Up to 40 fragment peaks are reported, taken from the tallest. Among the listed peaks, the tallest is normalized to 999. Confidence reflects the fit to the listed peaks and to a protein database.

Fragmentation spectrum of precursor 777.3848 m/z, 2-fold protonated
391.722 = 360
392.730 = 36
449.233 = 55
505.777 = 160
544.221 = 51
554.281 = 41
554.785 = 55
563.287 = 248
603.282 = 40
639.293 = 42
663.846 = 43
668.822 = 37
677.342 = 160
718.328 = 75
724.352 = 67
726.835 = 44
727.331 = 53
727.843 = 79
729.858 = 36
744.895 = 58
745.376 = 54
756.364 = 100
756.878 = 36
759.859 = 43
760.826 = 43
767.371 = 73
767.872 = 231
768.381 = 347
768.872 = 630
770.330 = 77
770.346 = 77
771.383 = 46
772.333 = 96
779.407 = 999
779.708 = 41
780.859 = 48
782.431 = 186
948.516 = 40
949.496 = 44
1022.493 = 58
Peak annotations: 782.431 y6; 391.722 y6++; 449.233 y7++; 505.777 y8++; 563.287 y9++; 677.342 y11++; 544.221 b5; 772.333 b7; 554.281 y9-H2O++; 668.822 y11-NH3++; 639.293 b6-H2O; 768.381 p-H2O++; 768.872 p-NH3++; 554.785 y9-H2O++ isotope
Proposed peptide: AEIDDIDHLSNRR (99%)
Modifications: none | Molecular formula: C63H104N22O24 | Calculated monoisotopic mass: 1552.7594 Da | Precursor error: -2.8 ppm | Backbone bonds with an ion: 5 of 12 | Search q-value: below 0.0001

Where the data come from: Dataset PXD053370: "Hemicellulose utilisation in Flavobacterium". Sample: Flavobacterium sp. F52. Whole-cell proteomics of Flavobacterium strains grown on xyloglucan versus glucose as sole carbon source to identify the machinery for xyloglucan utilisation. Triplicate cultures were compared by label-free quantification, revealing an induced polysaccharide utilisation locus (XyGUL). Sample details: material: whole cells; medium: minimal A medium with glucose. For digestion, trypsin was used. What were the spectra measured on? Orbitrap Fusion.